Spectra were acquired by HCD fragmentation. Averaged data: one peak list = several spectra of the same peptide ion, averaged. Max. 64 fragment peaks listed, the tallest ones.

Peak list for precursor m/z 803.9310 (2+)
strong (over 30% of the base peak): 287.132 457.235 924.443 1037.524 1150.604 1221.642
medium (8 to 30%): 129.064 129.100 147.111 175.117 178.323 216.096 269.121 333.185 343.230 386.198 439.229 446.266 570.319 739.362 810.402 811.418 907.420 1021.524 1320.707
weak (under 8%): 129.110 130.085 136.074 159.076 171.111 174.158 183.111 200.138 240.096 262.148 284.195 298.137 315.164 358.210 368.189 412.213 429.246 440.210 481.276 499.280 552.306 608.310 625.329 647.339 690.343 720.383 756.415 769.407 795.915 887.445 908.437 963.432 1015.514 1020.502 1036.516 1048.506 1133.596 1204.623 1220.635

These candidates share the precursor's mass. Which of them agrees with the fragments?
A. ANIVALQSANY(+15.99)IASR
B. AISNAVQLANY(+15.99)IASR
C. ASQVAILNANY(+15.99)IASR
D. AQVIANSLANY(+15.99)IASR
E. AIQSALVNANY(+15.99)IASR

C
Compare the matched b and y ions: 7 for A, 11 for B, 17 for C, 7 for D and 8 for E.

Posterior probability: 0.99
Peak labels: 129.110 [imm. R] | 136.074 [imm. Y] | 159.076 [b2] | 171.111 [internal VA] | 175.117 [y1] | 216.096 [internal SQ] | 262.148 [y2] | 269.121 [b3-18] | 284.195 [internal VAI] | 287.132 [b3] | 315.164 [internal SQV] | 333.185 [y3] | 358.210 [a4] | 368.189 [b4-18] | 386.198 [b4] | 429.246 [y4-17] | 439.229 [b5-18] | 440.210 [b5-17] | 446.266 [y4] | 457.235 [b5] | 552.306 [b6-18] | 570.319 [b6] | 625.329 [y5] | 739.362 [y6] | 810.402 [y7] | 811.418 [y7 isotope] | 907.420 [y8-17] | 908.437 [y8-17 isotope] | 924.443 [y8] | 1020.502 [y9-17] | 1037.524 [y9] | 1150.604 [y10] | 1204.623 [y11-17] | 1221.642 [y11] | 1320.707 [y12]